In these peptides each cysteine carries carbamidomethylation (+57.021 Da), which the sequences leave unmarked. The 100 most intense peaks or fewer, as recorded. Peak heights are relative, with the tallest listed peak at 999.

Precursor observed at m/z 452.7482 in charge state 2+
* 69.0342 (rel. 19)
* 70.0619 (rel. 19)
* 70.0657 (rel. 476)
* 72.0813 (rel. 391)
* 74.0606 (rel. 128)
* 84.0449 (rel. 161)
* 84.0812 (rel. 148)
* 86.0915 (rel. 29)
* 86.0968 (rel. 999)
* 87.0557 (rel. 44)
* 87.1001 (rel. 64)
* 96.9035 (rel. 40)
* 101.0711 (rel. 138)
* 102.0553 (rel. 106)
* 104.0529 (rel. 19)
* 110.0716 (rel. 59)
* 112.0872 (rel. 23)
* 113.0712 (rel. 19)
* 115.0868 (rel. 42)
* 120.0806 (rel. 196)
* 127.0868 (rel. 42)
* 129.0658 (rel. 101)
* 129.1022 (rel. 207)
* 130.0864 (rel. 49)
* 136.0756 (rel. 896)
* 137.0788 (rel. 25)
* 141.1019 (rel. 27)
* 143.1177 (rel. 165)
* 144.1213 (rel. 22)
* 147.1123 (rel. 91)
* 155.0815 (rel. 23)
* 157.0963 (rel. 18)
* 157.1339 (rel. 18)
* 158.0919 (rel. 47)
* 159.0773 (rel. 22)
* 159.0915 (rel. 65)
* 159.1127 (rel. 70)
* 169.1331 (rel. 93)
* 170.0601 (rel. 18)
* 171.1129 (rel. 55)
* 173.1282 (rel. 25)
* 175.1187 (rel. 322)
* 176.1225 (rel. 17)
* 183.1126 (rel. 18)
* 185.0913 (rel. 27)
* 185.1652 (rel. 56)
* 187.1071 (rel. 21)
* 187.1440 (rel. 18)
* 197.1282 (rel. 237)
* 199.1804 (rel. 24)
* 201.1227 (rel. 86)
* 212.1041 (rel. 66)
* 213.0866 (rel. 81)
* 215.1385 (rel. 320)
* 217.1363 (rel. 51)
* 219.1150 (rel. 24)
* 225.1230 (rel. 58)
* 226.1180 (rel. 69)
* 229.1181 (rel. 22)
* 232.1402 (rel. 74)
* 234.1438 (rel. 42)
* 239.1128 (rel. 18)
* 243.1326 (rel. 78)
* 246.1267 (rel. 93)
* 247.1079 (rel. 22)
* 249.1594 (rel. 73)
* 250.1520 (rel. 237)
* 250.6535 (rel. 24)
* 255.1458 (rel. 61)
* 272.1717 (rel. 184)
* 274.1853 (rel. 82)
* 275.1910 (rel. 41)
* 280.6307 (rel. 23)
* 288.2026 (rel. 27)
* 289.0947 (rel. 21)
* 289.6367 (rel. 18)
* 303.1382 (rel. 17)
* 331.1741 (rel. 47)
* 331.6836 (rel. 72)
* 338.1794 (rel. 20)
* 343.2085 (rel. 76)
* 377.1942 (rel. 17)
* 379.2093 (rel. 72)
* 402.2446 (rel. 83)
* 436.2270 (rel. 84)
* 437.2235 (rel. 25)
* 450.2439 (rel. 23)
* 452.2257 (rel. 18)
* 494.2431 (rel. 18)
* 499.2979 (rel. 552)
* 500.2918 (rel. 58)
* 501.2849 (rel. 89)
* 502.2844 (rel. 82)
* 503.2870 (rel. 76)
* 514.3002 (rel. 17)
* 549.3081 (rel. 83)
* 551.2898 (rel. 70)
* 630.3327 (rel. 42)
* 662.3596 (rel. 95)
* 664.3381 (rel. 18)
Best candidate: EIYPQVR 0.85; else other 0.15
Molecular formula: C41H65N11O12; Calculated mass: 903.4814 Da; Cleavages seen: 5 of 6; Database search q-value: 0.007; Precursor neutral mass: 903.482 Da; Residues the ladder does not order: E1-I2
Explained peaks: 70.0657 imm(P) | 72.0813 imm(V) | 84.0449 imm(E-H2O) | 86.0968 imm(L/I) | 87.1001 imm(L/I) isotope | 101.0711 imm(Q) | 102.0553 a1+ | 112.0872 imm(R-NH3) | 136.0756 imm(Y) | 137.0788 imm(Y) isotope | 158.0919 y1-NH3+ | 175.1187 y1+ | 176.1225 y1+ isotope | 215.1385 a2+ | 225.1230 b2-H2O+ | 226.1180 int. PQ | 243.1326 b2+ | 250.1520 y4++ | 250.6535 y4++ isotope | 274.1853 y2+ | 331.6836 y5++ | 402.2446 y3+ | 499.2979 y4+ | 662.3596 y5+

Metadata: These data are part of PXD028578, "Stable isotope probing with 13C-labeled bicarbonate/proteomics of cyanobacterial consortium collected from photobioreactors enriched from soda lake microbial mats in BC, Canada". Taxonomy: Phormidium sp. OSCR. Stable isotope probing with 13C-bicarbonate combined with metaproteomics was used to follow carbon transfer from the cyanobacterium Candidatus Phormidium alkaliphilum to heterotrophic members of an alkaliphilic soda-lake consortium. Cultures from a stirred photobioreactor received 2% 13C bicarbonate under a 16:8 h light:dark cycle. Samples were taken initially and at the end of each day and night over two days. The sample: material: cell pellet; treatment: 13C-bicarbonate (2% 13C); setting: stirred photobioreactor, 16:8 h light:dark. Protease: trypsin. Acquisition: HCD on Q Exactive.